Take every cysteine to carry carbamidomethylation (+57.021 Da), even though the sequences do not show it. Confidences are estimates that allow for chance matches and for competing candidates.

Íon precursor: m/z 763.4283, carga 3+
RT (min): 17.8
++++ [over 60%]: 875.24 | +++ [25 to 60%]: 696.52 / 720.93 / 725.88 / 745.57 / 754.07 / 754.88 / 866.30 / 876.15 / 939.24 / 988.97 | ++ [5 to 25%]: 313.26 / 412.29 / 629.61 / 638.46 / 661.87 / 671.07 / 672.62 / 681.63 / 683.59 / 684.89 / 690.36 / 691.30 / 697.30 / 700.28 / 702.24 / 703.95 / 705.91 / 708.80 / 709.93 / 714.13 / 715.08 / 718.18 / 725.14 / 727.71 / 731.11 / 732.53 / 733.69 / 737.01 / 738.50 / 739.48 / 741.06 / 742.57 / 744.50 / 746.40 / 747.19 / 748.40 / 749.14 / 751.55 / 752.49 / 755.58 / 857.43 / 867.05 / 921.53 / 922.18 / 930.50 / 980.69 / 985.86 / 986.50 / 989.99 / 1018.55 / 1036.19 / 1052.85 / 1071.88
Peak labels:
739.48 → y6
661.87 → y12++
875.24 → y16++
939.24 → y17++ +K
988.97 → y18++ +V
1052.85 → y19++ +Q
313.26 → b3 +IAQ
412.29 → b4 +V
751.55 → b7 +KPN
921.53 → b17++
985.86 → b18++ +K
1036.19 → b19++ +T
1071.88 → b20++ +A
725.88 → b14++ or y20+++
Assignment: IAQVKPNNTGIRASVYEKTAK - 99%
Mods: none | Elemental formula: C100H170N30O31 | Calculated mass: 2287.2648 Da | Measured neutral mass: 2287.263 Da | Order not fixed by the main ion series: I1-A2, P6-N7, N8-T9, G10-V15, Y16-E17

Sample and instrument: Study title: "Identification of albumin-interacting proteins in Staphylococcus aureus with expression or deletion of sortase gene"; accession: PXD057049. The specimen is from Staphylococcus aureus. The sample: genotype: wild type; treatment: albumin bait; extract: albumin pull-down. Proteolytic enzyme: trypsin. Run on LTQ Orbitrap Elite, fragmented with CID. The fragment scans are low resolution (about ±0.5 m/z).